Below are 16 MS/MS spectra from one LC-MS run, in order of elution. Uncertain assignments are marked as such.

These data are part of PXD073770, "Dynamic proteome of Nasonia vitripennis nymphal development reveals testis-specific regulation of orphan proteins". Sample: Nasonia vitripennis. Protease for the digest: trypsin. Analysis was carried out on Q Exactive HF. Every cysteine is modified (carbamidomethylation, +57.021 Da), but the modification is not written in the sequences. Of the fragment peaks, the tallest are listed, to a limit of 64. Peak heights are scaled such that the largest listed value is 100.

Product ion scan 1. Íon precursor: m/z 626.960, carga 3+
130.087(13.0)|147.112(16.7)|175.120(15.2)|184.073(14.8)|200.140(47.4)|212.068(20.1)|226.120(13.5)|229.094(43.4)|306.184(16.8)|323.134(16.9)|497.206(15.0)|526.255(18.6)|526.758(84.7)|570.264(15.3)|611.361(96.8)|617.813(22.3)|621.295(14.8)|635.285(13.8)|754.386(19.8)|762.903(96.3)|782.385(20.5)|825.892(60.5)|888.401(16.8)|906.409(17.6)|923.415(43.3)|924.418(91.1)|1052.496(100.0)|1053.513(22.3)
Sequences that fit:
  NNSADKENHEEPPNKR, fairly high
Annotation:
y5: 611.361
y14^2: 825.892
b2: 229.094
y13^2: 782.385
b2-NH3: 212.068
y5^2: 306.184
y1: 175.120
b9-NH3^2: 497.206
precursor-NH3^3: 621.295

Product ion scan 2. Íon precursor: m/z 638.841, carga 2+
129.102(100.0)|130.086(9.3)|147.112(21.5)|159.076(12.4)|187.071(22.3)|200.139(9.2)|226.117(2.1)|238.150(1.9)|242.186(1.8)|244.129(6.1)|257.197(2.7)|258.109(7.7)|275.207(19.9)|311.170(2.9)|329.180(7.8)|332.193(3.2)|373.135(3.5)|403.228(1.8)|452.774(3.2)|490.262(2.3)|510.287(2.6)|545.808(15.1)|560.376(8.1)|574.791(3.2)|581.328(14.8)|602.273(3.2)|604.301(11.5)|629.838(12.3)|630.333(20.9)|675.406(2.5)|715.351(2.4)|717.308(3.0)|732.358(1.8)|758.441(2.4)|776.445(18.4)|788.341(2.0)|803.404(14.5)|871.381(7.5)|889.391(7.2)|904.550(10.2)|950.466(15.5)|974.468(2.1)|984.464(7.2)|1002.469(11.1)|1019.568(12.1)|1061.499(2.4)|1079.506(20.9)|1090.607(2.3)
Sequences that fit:
  DAADKTDATIKK, high
Annotation:
y1-H2O: 129.102
b2: 187.071
y1: 147.112
precursor-NH3^2: 630.333
y2: 275.207
y7: 776.445
y10^2: 545.808
y11^2: 581.328
a2: 159.076
precursor-H2O^2: 629.838
y9: 1019.568
b10: 1002.469
y8: 904.550
y1-NH3: 130.086
y5: 560.376
b3: 258.109
b9-H2O: 871.381
b9: 889.391
b10-H2O: 984.464
internal DK: 244.129
b4: 373.135
b6: 602.273
y8^2: 452.774
b7: 717.308
y2-H2O: 257.197
y9^2: 510.287
y6: 675.406
y7-H2O: 758.441
y10: 1090.607
b8: 788.341
internal IK: 242.186

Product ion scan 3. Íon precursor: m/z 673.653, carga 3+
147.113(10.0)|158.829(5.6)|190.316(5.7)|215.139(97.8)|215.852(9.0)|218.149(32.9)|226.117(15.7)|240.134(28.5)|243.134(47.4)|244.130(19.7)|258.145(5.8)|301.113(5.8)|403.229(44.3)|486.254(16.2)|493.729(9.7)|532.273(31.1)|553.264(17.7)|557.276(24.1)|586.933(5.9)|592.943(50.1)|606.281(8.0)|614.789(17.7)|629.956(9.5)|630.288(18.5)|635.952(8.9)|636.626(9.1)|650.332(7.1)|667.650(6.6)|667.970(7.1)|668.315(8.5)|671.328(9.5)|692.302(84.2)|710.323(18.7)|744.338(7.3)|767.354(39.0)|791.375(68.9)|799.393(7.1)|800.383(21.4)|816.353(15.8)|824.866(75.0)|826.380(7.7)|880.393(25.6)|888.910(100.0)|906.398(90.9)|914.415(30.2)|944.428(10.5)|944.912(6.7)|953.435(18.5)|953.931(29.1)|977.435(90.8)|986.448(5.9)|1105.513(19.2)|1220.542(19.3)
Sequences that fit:
  LEKDNAQDKADVCEGQAK, high
Annotation:
y16^2: 888.910
a2: 215.139
y8: 906.398
y9: 977.435
y6: 692.302
y15^2: 824.866
y7: 791.375
y16^3: 592.943
b2: 243.134
y4: 403.229
y14^2: 767.354
y2: 218.149
y5: 532.273
b8: 914.415
y17^2 M+1: 953.931
internal EK-H2O: 240.134
y16-NH3^2: 880.393
b10^2: 557.276
internal KD: 244.130
y11: 1220.542
y10: 1105.513
y13^2: 710.323
y17^2: 953.435
y10^2: 553.264
b11^2: 614.789
b4: 486.254
y15-NH3^2: 816.353
y17-H2O^2: 944.428
y1: 147.113
b6: 671.328
y17^3: 635.952
b11-NH3^2: 606.281
b13^2: 744.338
b7: 799.393
precursor-NH3^3: 667.970
y17-NH3^2: 944.912
precursor-H2O^3: 667.650
internal DNA: 301.113
internal EK: 258.145

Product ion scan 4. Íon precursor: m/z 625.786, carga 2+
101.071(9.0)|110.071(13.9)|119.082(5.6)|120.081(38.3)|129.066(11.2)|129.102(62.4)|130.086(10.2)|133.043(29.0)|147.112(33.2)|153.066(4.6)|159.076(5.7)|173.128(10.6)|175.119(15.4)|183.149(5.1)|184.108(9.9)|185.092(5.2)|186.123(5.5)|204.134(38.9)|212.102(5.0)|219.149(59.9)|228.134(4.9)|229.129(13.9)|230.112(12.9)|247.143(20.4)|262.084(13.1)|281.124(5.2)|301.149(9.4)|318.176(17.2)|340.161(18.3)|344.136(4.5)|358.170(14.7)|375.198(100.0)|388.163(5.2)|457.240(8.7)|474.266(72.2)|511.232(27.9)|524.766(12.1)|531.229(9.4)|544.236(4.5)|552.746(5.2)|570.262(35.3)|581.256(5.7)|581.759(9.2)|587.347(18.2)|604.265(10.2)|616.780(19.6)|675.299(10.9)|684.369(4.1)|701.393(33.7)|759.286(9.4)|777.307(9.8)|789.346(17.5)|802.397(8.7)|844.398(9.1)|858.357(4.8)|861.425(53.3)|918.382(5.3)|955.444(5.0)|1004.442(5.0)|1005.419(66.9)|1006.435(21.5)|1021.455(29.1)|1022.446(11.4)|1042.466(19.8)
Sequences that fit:
  AGTCCNIVGNGK, high
Annotation:
y4: 375.198
y5: 474.266
y1-H2O: 129.102
y8: 861.425
y2: 204.134
y7: 701.393
y1: 147.112
y9: 1021.455
imm. C(cam): 133.043
y9^2: 511.232
precursor-H2O^2: 616.780
y6: 587.347
y3: 318.176
y4-NH3: 358.170
internal TC: 262.084
b3: 230.112
b2: 129.066
y1-NH3: 130.086
b7: 777.307
b7-H2O: 759.286
y3-NH3: 301.149
y11-NH3^2: 581.759
y8-NH3: 844.398
a2: 101.071
y5-NH3: 457.240
internal GT: 159.076
y11-H2O^2: 581.256
y2-H2O: 186.123
internal CNI: 388.163
y10-H2O^2: 552.746
b3-H2O: 212.102
internal NI: 228.134
b8-H2O: 858.357
y7-NH3: 684.369

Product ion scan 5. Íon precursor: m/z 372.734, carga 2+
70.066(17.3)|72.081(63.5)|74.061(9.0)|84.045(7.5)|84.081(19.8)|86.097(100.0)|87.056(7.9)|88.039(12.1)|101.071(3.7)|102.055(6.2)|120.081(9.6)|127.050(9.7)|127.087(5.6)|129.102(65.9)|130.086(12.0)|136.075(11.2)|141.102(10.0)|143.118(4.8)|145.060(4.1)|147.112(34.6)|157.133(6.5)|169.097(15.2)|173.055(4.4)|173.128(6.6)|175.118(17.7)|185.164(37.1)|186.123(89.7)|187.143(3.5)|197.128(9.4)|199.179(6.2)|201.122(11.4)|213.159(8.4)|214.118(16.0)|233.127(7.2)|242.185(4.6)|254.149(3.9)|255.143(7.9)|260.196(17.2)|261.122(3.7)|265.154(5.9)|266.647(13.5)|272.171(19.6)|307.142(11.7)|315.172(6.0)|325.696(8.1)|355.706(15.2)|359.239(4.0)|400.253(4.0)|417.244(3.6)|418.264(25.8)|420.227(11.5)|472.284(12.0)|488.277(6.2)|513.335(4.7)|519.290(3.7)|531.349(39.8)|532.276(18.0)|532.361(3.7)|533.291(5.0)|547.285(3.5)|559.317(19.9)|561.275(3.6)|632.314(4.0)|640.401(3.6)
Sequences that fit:
  NVIGTLK, fairly high
Annotation:
imm. L/I: 86.097
a2: 186.123
y1-H2O: 129.102
imm. V: 72.081
y5: 531.349
internal VI-CO: 185.164
y1: 147.112
y4: 418.264
imm. K-NH3: 84.081
y2: 260.196
b2: 214.118
y1-NH3: 130.086
y4-NH3^2: 201.122
imm. T: 74.061
internal VI: 213.159
a1: 87.056
y5-H2O: 513.335
y2-H2O: 242.185
y4-H2O: 400.253

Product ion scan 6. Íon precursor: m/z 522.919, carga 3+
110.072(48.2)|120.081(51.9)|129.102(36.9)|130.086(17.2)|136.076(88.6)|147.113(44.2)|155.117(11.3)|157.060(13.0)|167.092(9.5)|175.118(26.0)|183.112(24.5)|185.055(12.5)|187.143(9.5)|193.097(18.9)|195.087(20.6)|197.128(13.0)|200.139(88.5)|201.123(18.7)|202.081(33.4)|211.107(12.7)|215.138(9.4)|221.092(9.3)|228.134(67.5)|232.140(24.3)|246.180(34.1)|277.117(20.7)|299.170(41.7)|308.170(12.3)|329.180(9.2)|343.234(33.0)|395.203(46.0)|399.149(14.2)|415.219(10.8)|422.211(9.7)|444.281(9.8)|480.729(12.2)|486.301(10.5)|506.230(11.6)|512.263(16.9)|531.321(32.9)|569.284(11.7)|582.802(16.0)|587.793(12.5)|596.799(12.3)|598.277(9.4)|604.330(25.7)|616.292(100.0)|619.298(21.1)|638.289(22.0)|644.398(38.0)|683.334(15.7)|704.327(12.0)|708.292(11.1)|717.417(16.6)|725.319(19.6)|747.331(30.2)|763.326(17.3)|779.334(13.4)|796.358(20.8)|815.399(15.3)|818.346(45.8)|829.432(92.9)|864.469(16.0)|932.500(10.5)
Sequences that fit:
  SNNDLGHPLCGNLR, fairly high
Annotation:
y7: 829.432
imm. H: 110.072
b8-NH3: 818.346
b2: 202.081
y1: 175.118
y5: 619.298
y9^2: 512.263
y12^2: 683.334
b2-NH3: 185.055
y7^2: 415.219

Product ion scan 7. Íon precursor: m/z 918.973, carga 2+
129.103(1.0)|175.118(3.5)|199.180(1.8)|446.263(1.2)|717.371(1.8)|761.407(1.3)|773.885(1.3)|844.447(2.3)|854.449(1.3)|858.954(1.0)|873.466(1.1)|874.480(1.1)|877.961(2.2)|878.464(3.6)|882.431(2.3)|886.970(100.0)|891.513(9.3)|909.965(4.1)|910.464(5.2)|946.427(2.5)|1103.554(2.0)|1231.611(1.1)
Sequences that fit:
  IISM[Oxidation]QQGGDLGQVYRR, low
Annotation:
precursor-CH4SO^2: 886.970
y7: 891.513
precursor-NH3^2: 910.464
precursor-H2O^2: 909.965
y1: 175.118
b9: 946.427
b9-CH4SO: 882.431
y10-NH3: 1103.554
b6: 717.371
a2: 199.180
y6-NH3: 761.407
y11-NH3: 1231.611
y7-NH3: 874.480

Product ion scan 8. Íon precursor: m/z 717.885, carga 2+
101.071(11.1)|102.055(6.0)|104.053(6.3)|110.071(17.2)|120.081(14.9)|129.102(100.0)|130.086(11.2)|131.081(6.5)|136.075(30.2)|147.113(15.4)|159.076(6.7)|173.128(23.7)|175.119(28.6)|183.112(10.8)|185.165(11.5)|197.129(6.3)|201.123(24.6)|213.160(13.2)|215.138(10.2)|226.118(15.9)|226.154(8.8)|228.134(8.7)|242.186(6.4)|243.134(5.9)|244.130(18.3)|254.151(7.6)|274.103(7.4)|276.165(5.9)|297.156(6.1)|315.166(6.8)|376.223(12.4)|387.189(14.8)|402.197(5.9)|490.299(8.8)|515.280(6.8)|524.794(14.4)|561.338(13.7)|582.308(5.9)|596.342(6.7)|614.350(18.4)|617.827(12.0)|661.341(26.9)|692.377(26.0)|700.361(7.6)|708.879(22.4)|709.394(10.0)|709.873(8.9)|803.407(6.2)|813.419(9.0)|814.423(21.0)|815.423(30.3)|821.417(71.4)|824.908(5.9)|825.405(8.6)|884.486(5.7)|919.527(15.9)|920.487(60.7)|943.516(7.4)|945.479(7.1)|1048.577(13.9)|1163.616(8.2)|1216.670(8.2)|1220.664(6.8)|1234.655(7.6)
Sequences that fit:
  LSADKVEMATLTR, high
Annotation:
y7: 821.417
y8: 920.487
y1: 175.119
y12^2: 661.341
y6: 692.377
b2: 201.123
a2: 173.128
precursor-H2O^2: 708.879
b6: 614.350
internal DK: 244.130
b4: 387.189
y9^2: 524.794
y9: 1048.577
y5: 561.338
y11^2: 617.827
b2-H2O: 183.112
internal TL: 215.138
y4: 490.299
y10: 1163.616
y11: 1234.655
b3-H2O: 254.151
internal SAD: 274.103
b9: 945.479
internal ADK: 315.166
b5: 515.280
internal SA: 159.076
b6-H2O: 596.342
internal SA-CO: 131.081
imm. M: 104.053
internal TL-H2O: 197.129
y7-H2O: 803.407
imm. E: 102.055
internal SADK: 402.197
y2: 276.165
y10^2: 582.308

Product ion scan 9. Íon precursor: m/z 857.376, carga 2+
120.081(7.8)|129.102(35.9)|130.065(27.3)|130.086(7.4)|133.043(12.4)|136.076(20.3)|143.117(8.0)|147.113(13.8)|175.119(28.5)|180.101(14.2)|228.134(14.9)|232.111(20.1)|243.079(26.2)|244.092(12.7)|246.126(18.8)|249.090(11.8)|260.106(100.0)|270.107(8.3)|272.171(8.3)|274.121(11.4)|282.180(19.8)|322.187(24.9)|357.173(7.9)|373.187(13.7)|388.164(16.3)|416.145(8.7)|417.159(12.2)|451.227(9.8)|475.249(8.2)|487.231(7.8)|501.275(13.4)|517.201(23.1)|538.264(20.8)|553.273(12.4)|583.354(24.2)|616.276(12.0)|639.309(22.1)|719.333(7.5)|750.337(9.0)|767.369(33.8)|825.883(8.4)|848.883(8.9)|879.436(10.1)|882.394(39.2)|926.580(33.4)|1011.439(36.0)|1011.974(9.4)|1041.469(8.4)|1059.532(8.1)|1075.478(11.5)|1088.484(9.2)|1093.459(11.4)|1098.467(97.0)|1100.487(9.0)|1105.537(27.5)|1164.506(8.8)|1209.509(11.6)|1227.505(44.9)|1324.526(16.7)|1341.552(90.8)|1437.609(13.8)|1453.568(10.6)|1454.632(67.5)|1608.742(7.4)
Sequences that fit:
  VCLNESEDQTSEFR, high
Annotation:
b2: 260.106
y9: 1098.467
y11: 1341.552
y12: 1454.632
y10: 1227.505
y7: 882.394
y8: 1011.439
y6: 767.369
y1: 175.119
y2: 322.187
y5: 639.309
y4: 538.264
a2: 232.111
internal CL-CO: 246.126
y11-NH3: 1324.526
internal CLN: 388.164
internal LN: 228.134
y12-NH3: 1437.609
b3: 373.187
internal NE: 244.092
imm. C(cam): 133.043
b5: 616.276
y10-H2O: 1209.509
internal CL: 274.121
y3: 451.227
y6-NH3: 750.337
imm. F: 120.081
b4: 487.231

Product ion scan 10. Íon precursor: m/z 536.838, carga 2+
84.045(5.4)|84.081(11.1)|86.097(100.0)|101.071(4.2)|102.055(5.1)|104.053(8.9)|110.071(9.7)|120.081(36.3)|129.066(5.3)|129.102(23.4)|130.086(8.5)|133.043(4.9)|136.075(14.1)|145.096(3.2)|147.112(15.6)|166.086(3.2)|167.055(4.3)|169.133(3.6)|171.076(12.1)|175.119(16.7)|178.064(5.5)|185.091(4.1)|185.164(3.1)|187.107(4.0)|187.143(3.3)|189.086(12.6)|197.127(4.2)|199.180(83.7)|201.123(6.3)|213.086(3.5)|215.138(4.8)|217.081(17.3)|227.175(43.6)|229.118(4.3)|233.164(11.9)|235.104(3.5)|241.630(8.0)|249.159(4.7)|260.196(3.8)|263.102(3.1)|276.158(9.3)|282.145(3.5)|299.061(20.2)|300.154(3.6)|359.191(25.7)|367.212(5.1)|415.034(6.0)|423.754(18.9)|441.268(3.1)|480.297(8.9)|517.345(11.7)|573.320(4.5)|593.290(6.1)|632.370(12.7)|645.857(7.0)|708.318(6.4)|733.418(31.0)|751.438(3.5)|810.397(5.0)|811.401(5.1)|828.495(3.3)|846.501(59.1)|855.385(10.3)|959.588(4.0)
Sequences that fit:
  IILTDLTKR, high
Annotation:
imm. L/I: 86.097
a2: 199.180
y7: 846.501
b2: 227.175
y6: 733.418
y7^2: 423.754
internal TD: 217.081
y1: 175.119
y5: 632.370
internal TD-CO: 189.086
y4: 517.345
imm. K-NH3: 84.081
y8^2: 480.297
internal DL-CO: 201.123
y6^2: 367.212
internal LT: 215.138
internal DL: 229.118
internal LT-H2O: 197.127
y8: 959.588
y7-H2O: 828.495
internal LT-CO: 187.143
b8-NH3^2: 441.268

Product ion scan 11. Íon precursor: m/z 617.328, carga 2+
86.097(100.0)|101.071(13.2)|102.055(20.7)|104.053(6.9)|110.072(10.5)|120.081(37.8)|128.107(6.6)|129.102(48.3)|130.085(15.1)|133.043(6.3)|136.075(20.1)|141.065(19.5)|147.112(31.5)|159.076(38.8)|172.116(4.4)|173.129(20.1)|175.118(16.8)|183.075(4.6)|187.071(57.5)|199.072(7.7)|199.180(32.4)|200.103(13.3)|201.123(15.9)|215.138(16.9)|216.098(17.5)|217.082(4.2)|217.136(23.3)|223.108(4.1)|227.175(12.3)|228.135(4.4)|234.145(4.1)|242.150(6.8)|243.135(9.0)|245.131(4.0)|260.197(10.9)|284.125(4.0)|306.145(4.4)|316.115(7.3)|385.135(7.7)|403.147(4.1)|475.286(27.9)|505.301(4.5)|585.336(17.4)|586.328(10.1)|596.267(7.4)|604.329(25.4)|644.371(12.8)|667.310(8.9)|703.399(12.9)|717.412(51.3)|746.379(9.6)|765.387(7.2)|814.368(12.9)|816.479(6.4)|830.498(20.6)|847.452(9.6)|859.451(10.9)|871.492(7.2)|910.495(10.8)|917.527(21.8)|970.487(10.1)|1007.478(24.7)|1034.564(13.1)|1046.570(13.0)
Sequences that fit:
  GEESLLESQIK isolated at M+1, fairly high
  ILCDNITGLSK, very low
Annotation under the best match:
imm. L/I: 86.097
b2: 187.071
y6: 717.412
y1-H2O: 129.102
a2: 159.076
internal LL-CO: 199.180
y1: 147.112
y4: 475.286
y5: 604.329
y8: 917.527
imm. E: 102.055
y7: 830.498
internal SL-CO: 173.129
internal SQ: 216.098
internal LE-CO: 215.138
internal SL: 201.123
y1-NH3: 130.085
imm. Q: 101.071
y9: 1046.570
internal LL: 227.175
y2: 260.197
internal LE: 243.135
internal ES-H2O: 199.072
b4-H2O: 385.135
b3: 316.115
internal QI: 242.150
internal ES: 217.082
b4: 403.147

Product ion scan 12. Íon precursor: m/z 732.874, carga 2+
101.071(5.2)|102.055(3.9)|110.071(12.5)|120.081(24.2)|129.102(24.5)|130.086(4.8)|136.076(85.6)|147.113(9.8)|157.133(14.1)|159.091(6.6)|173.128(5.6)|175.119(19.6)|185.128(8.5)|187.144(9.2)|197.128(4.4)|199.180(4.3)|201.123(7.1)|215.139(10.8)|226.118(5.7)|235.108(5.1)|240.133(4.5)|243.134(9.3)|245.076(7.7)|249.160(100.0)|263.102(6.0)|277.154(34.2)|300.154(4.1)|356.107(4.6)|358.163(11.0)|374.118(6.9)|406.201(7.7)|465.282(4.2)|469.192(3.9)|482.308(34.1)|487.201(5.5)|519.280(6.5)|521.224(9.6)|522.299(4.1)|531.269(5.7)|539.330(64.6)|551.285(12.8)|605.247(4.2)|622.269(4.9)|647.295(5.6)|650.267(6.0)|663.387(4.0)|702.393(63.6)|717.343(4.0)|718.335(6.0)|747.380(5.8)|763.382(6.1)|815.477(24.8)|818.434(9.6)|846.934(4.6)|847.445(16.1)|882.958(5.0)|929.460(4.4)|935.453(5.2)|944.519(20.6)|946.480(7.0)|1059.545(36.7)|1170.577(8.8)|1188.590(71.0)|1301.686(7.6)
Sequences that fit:
  YLEDELYGPPLR, high
Annotation:
a2: 249.160
imm. Y: 136.076
y10: 1188.590
y5: 539.330
y6: 702.393
y9: 1059.545
b2: 277.154
y4: 482.308
y7: 815.477
y8: 944.519
y1: 175.119
internal LED: 358.163
internal LE-CO: 215.139
b4: 521.224
internal LE: 243.134
y10-H2O: 1170.577
internal ED: 245.076
b3: 406.201
internal EDE: 374.118
b5: 650.267
internal LEDE: 487.201
a5: 622.269
internal EDE-H2O: 356.107
y4-NH3: 465.282
y5-NH3: 522.299
imm. E: 102.055

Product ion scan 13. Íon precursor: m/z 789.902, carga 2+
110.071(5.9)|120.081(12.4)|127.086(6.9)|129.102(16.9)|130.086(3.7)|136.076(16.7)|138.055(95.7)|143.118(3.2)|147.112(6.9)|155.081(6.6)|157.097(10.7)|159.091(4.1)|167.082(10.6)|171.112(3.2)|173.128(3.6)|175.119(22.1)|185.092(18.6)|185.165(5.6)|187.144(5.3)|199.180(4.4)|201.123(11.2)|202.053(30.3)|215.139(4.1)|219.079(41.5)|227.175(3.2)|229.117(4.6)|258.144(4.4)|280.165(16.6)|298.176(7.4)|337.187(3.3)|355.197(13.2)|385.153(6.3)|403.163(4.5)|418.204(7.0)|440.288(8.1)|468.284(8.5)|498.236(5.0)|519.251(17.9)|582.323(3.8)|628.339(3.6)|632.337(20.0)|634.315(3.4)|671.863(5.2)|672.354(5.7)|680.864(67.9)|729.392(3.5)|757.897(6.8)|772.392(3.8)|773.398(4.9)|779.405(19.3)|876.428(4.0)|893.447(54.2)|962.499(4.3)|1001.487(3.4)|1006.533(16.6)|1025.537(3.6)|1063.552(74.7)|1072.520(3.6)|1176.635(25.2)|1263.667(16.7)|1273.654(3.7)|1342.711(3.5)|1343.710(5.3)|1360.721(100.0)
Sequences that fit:
  AM[Oxidation]PSLGINFLTNER, high
Annotation:
y12: 1360.721
y9: 1063.552
y12^2: 680.864
y7: 893.447
b2: 219.079
y10: 1176.635
y1: 175.119
y5: 632.337
y6: 779.405
internal PS: 185.092
y4: 519.251
y11: 1263.667
y8: 1006.533
internal PSL-H2O: 280.165
internal PSLG: 355.197
imm. F: 120.081
internal SL: 201.123
internal PS-CO: 157.097
internal PS-H2O: 167.082
internal PSLGI: 468.284
internal PSL: 298.176
y3: 418.204
precursor-CH4SO^2: 757.897
b2-CH4SO: 155.081
b4-H2O: 385.153
y12-NH3^2: 672.354
internal LT-CO: 187.144
y12-H2O M+1: 1343.710
y12-H2O^2: 671.863
b5-H2O: 498.236
b4: 403.163
internal SLG: 258.144
internal LT: 215.139
y7-NH3: 876.428
internal PSLGIN: 582.323
internal SL-CO: 173.128
y12-H2O: 1342.711
internal LG: 171.112
internal LG-CO: 143.118

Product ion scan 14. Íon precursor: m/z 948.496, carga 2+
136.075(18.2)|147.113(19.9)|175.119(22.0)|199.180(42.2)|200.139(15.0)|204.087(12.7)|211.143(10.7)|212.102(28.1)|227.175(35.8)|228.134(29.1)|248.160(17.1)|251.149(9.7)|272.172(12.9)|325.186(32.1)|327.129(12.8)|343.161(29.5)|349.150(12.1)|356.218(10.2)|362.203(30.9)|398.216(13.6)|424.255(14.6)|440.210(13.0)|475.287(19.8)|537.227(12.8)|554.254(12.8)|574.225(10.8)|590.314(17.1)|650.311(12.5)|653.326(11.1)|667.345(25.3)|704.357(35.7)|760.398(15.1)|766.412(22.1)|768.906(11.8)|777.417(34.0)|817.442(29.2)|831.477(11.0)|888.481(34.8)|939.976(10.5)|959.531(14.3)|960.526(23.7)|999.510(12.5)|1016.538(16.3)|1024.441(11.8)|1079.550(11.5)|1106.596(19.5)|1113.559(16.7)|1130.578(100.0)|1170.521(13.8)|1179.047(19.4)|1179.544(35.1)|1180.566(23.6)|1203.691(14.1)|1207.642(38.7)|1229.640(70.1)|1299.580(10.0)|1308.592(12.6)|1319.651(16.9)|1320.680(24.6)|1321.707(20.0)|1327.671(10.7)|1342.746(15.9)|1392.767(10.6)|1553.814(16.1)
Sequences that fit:
  LNDPNLVNQALNDINTK, high
Annotation:
y10: 1130.578
y11: 1229.640
y6: 704.357
y8: 888.481
y14^2: 777.417
internal PNL: 325.186
y3: 362.203
b3: 343.161
y7: 817.442
b2: 228.134
internal PN: 212.102
b6: 667.345
b7: 766.412
y1: 147.113
y4: 475.287
y5: 590.314
y2: 248.160
y10-NH3: 1113.559
y9: 1016.538
y14: 1553.814
y12: 1342.746
a2: 200.139
internal PNLV: 424.255
b4: 440.210
b5-NH3: 537.227
internal NDP: 327.129
b5: 554.254
y9-NH3: 999.510
b6-NH3: 650.311
y14-NH3^2: 768.906
b10: 1079.550
precursor-NH3^2: 939.976

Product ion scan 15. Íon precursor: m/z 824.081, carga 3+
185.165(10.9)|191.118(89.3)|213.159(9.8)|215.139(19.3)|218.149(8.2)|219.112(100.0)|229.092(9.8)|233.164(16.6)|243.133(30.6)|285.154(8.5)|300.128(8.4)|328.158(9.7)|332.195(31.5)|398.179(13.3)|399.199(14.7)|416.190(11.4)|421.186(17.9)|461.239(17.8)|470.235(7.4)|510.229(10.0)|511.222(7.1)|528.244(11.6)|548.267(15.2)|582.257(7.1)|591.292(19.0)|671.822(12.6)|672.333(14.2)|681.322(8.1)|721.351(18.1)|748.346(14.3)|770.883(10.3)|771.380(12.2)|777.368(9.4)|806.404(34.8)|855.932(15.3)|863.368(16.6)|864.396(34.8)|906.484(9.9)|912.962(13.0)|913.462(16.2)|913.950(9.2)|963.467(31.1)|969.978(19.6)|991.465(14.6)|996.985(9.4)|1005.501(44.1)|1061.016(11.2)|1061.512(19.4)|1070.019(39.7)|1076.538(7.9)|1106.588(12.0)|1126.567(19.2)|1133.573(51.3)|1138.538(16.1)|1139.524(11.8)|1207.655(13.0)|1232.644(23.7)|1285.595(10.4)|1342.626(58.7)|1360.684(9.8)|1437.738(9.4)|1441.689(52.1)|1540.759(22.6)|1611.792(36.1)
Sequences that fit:
  AFIEANNVAVVGFFKDAESENAK, high
Annotation:
b2: 219.112
a2: 191.118
y12: 1342.626
y13: 1441.689
b19^2: 1005.501
b20^2: 1070.019
y15: 1611.792
y15^2: 806.404
b3: 332.195
internal IE: 243.133
y14: 1540.759
y18^2: 969.978
b20-NH3^2: 1061.512
internal IE-CO: 215.139
y21^2: 1126.567
y13^2: 721.351
b4: 461.239
y8: 863.368
y17^2 M+1: 913.462
y10: 1138.538
y16^2: 855.932
y5: 548.267
internal ANNV: 399.199
y9: 991.465
y7: 748.346
y17^2: 912.962
y12^2: 671.822
y14^2 M+1: 771.380
b20-H2O^2: 1061.016
y11: 1285.595
y14^2: 770.883
internal NN: 229.092
internal NNV: 328.158
b19-NH3^2: 996.985
internal NVA: 285.154
internal ANN: 300.128
y2: 218.149

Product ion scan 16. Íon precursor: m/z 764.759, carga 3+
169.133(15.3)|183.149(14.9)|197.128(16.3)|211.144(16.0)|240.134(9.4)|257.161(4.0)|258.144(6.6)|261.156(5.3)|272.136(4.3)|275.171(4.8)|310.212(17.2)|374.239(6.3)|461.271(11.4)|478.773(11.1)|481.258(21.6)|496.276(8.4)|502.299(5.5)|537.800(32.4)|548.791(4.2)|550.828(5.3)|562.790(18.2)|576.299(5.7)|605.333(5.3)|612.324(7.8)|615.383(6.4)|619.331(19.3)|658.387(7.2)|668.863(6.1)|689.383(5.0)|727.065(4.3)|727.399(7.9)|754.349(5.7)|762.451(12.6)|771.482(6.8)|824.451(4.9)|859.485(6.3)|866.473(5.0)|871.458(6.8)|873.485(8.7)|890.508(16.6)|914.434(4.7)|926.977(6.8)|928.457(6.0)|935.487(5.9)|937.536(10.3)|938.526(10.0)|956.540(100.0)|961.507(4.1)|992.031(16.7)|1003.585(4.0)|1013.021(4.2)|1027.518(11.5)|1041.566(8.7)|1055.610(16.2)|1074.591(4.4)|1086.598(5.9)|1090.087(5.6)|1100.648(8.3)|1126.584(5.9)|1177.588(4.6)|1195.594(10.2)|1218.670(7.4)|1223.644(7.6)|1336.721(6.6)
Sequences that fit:
  IPVIQASVEHYVPGLLDSVQK, high
Annotation:
y9: 956.540
b10^2: 537.800
b11^2: 619.331
b3: 310.212
y18^2: 992.031
internal PV: 197.128
y10: 1055.610
b2: 211.144
internal PV-CO: 169.133
a2: 183.149
y4: 461.271
y9^2: 478.773
b9: 937.536
y9-H2O: 938.526
y19^2: 1041.566
internal PGLLD: 496.276
y20^3 M+1: 727.399
y11: 1218.670
y17-NH3^2: 926.977
y16^2: 871.458
y2-NH3: 258.144
b12: 1336.721
y8: 859.485
y3: 374.239
b12^2: 668.863
y17^2: 935.487
y5: 576.299
y20^2: 1090.087
y6: 689.383
y2: 275.171
b10: 1074.591
y20^3: 727.065
y2-H2O: 257.161